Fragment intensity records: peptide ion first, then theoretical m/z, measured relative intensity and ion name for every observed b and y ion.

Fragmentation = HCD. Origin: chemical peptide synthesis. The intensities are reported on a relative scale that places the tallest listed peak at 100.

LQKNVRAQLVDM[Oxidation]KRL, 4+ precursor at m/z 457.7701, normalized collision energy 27
[132.102]=1 [y1]
[242.150]=26 [b2]
[282.170]=92 [y4^2]
[288.203]=5 [y2]
[313.523]=1 [b8^3]
[339.684]=6 [y5^2]
[370.232]=1 [b6^2]
[389.218]=2 [y6^2]
[405.751]=3 [b7^2]
[416.298]=8 [y3]
[448.931]=1 [y11^3]
[469.780]=22 [b8^2]
[484.288]=1 [b4]
[486.945]=13 [y12^3]
[526.322]=31 [b9^2]
[529.643]=100 [y13^3]
[563.333]=5 [y4]
[566.326]=26 [b14^3]
[572.330]=24 [y14^3]
[575.856]=5 [b10^2]
[623.358]=2 [y10^2]
[633.370]=44 [b11^2]
[672.893]=2 [y11^2]
[678.360]=19 [y5]
[729.914]=10 [y12^2]
[777.429]=2 [y6]
[810.494]=3 [b7]
[938.553]=1 [b8]

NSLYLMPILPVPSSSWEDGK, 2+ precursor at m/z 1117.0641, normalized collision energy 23
[204.134]=3 [y2]
[315.166]=15 [b3]
[319.161]=3 [y3]
[448.204]=2 [y4]
[478.230]=24 [b4]
[591.314]=48 [b5]
[634.283]=2 [y5]
[722.354]=91 [b6]
[756.391]=9 [y14^2]
[808.347]=2 [y7]
[819.407]=5 [b7]
[821.911]=12 [y15^2]
[878.453]=3 [y16^2]
[932.491]=13 [b8]
[959.985]=7 [y17^2]
[992.432]=35 [y9]
[1016.527]=2 [y18^2]
[1045.575]=31 [b9]
[1188.553]=74 [y11]
[1241.696]=11 [b11]
[1301.637]=20 [y12]
[1414.721]=5 [y13]
[1511.774]=100 [y14]
[1642.815]=10 [y15]
[1755.899]=3 [y16]

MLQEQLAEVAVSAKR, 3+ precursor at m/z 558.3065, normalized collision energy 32
[175.119]=23 [y1]
[231.145]=4 [y4^2]
[245.132]=36 [b2]
[280.679]=9 [y5^2]
[303.214]=4 [y2]
[316.198]=13 [y6^2]
[365.732]=16 [y7^2]
[373.190]=15 [b3]
[374.251]=11 [y3]
[430.253]=13 [y8^2]
[461.283]=64 [y4]
[465.772]=31 [y9^2]
[522.314]=21 [y10^2]
[560.352]=57 [y5]
[586.343]=19 [y11^2]
[630.292]=10 [b5]
[631.389]=100 [y6]
[650.865]=44 [y12^2]
[714.894]=54 [y13^2]
[730.457]=51 [y7]
[743.376]=11 [b6]
[771.436]=24 [y14^2]
[814.413]=5 [b7]
[859.500]=58 [y8]
[930.537]=68 [y9]
[943.455]=11 [b8]
[1042.524]=1 [b9]
[1043.621]=28 [y10]
[1171.679]=12 [y11]
[1300.722]=5 [y12]

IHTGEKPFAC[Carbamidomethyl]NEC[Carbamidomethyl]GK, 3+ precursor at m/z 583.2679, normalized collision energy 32
[147.113]=6 [y1]
[204.134]=12 [y2]
[251.150]=99 [b2]
[352.198]=11 [b3]
[364.165]=22 [y3]
[384.144]=2 [y6^2]
[493.208]=6 [y4]
[538.262]=5 [b5]
[541.723]=26 [y9^2]
[571.277]=2 [b10^2]
[605.771]=23 [y10^2]
[607.250]=14 [y5]
[666.357]=2 [b6]
[670.292]=4 [y11^2]
[698.803]=23 [y12^2]
[749.327]=100 [y13^2]
[767.281]=30 [y6]
[817.856]=7 [y14^2]
[838.318]=38 [y7]
[985.387]=16 [y8]
[1082.439]=94 [y9]
[1210.534]=4 [y10]

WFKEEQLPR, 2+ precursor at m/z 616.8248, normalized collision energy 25
[175.119]=4 [y1]
[272.172]=19 [y2]
[334.155]=24 [b2]
[385.256]=7 [y3]
[450.251]=100 [y7^2]
[462.250]=5 [b3]
[513.314]=13 [y4]
[523.785]=42 [y8^2]
[591.293]=12 [b4]
[642.357]=28 [y5]
[720.335]=6 [b5]
[771.400]=65 [y6]
[848.394]=2 [b6]
[899.495]=71 [y7]
[961.478]=8 [b7]
[1046.563]=13 [y8]

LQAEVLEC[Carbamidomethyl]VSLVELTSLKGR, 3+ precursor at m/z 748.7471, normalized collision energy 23
[242.150]=45 [b2]
[313.187]=9 [b3]
[442.230]=7 [b4]
[541.298]=7 [b5]
[601.859]=2 [y11^2]
[654.382]=3 [b6]
[661.399]=1 [y6]
[731.408]=8 [y13^2]
[783.425]=1 [b7]
[795.930]=19 [y14^2]
[852.472]=37 [y15^2]
[902.006]=21 [y16^2]
[903.526]=2 [y8]
[966.527]=20 [y17^2]
[1002.046]=100 [y18^2]
[1066.075]=1 [y19^2]
[1202.710]=1 [y11]

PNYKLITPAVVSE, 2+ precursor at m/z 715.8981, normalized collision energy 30
[148.060]=27 [y1]
[212.103]=15 [b2]
[235.092]=100 [y2]
[334.161]=21 [y3]
[375.166]=11 [b3]
[415.742]=1 [b7^2]
[433.229]=3 [y4]
[464.269]=5 [b8^2]
[499.787]=52 [b9^2]
[503.261]=14 [b4]
[504.266]=3 [y5]
[549.321]=64 [b10^2]
[598.856]=12 [b11^2]
[601.319]=16 [y6]
[616.345]=14 [b5]
[642.372]=4 [b12^2]
[702.367]=10 [y7]
[729.429]=26 [b6]
[830.477]=31 [b7]
[998.567]=29 [b9]
[1097.635]=51 [b10]
[1196.704]=13 [b11]
[1219.693]=2 [y11]

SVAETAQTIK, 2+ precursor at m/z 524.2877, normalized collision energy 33
[147.113]=45 [y1]
[187.108]=44 [b2]
[258.145]=12 [b3]
[260.197]=8 [y2]
[361.245]=9 [y3]
[489.303]=8 [y4]
[560.340]=12 [y5]
[661.388]=38 [y6]
[687.331]=1 [b7]
[790.430]=26 [y7]
[861.468]=100 [y8]

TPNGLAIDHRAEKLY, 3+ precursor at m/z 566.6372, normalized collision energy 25
[182.081]=20 [y1]
[199.108]=10 [b2]
[295.165]=7 [y2]
[313.151]=1 [b3]
[370.172]=4 [b4]
[458.754]=100 [y7^2]
[483.256]=5 [b5]
[516.267]=3 [y8^2]
[552.303]=5 [y4]
[554.293]=3 [b6]
[572.809]=6 [y9^2]
[608.328]=19 [y10^2]
[623.340]=1 [y5]
[638.326]=2 [b12^2]
[664.870]=6 [y11^2]
[667.377]=2 [b7]
[693.380]=23 [y12^2]
[702.373]=11 [b13^2]
[750.402]=36 [y13^2]
[758.915]=7 [b14^2]
[782.404]=24 [b8]
[798.928]=7 [y14^2]
[916.500]=1 [y7]

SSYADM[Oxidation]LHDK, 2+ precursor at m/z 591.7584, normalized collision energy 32
[147.113]=11 [y1]
[175.071]=26 [b2]
[262.140]=26 [y2]
[338.135]=16 [b3]
[387.676]=4 [y6^2]
[399.199]=31 [y3]
[409.172]=5 [b4]
[423.195]=25 [y7^2]
[504.726]=66 [y8^2]
[512.283]=13 [y4]
[524.199]=3 [b5]
[548.242]=20 [y9^2]
[659.318]=21 [y5]
[671.234]=2 [b6]
[774.345]=61 [y6]
[784.318]=2 [b7]
[845.382]=100 [y7]
[921.377]=3 [b8]
[1008.445]=39 [y8]
[1036.404]=3 [b9]
[1095.478]=4 [y9]

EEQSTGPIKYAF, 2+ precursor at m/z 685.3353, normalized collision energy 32
[166.086]=100 [y1]
[237.123]=44 [y2]
[259.092]=29 [b2]
[369.713]=10 [y6^2]
[387.151]=17 [b3]
[400.187]=8 [y3]
[474.183]=6 [b4]
[528.282]=75 [y4]
[567.277]=11 [b10^2]
[632.252]=6 [b6]
[641.366]=5 [y5]
[738.419]=27 [y6]
[795.440]=39 [y7]
[842.389]=14 [b8]
[896.488]=25 [y8]
[970.484]=7 [b9]
[983.520]=33 [y9]
[1133.547]=10 [b10]
[1204.584]=8 [b11]

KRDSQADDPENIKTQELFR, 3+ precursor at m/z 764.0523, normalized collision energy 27
[175.119]=5 [y1]
[435.271]=5 [y3]
[458.710]=9 [b8^2]
[461.261]=9 [y7^2]
[571.757]=9 [b10^2]
[574.825]=9 [y9^2]
[628.779]=14 [b11^2]
[685.321]=18 [b12^2]
[687.872]=100 [y11^2]
[692.373]=9 [y5]
[745.386]=14 [y12^2]
[749.368]=9 [b13^2]
[793.420]=32 [y6]
[801.385]=14 [b7]
[916.412]=68 [b8]
[921.515]=23 [y7]

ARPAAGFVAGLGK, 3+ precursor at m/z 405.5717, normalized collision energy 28
[147.113]=7 [y1]
[204.134]=32 [y2]
[223.142]=3 [y5^2]
[234.140]=4 [b5^2]
[262.651]=7 [b6^2]
[272.676]=7 [y6^2]
[317.218]=10 [y3]
[336.185]=9 [b7^2]
[346.211]=1 [y7^2]
[374.240]=46 [y4]
[385.719]=5 [b8^2]
[396.235]=9 [b4]
[445.277]=100 [y5]
[467.272]=11 [b5]
[524.294]=72 [b6]
[544.345]=36 [y6]
[671.362]=68 [b7]
[691.414]=3 [y7]
[748.435]=3 [y8]
[770.431]=6 [b8]